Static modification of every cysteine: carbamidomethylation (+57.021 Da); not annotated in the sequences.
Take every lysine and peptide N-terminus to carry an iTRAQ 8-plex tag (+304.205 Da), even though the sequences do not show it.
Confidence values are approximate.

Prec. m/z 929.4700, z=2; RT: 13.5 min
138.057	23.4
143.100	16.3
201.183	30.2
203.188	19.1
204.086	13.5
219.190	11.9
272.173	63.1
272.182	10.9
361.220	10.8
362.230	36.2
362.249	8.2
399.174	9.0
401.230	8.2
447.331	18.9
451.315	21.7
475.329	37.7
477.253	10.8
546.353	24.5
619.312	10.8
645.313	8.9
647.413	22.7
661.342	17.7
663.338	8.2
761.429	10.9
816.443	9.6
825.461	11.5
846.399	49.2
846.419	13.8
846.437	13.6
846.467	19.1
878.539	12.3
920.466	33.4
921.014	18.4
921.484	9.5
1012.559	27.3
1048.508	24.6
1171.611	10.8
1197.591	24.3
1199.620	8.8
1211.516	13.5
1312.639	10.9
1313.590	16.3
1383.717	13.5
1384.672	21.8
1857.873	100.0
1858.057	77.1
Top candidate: GLATYSDGQPYEPR
Chance of being right: 0.90
Calculated monoisotopic mass: 1856.9211 Da; Measured neutral mass: 1856.925 Da
Interpreted peaks:
  272.173 y(2)
  661.342 y(5)
  846.419 y(7)
  1211.516 y(10)
  362.230 b(1)
  546.353 b(3)
  647.413 b(4)
  1197.591 b(9)
  447.331 a(2)
  920.466 prec-H2O^2

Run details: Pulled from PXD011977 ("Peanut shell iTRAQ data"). Biological source: Arachis hypogaea. Experimental condition: run type: fraction series; material: shell; extract: high-pH reversed-phase peptide fraction; itraq channels: mixed treatment conditions. The digestion used trypsin. Which instrument? TripleTOF 5600.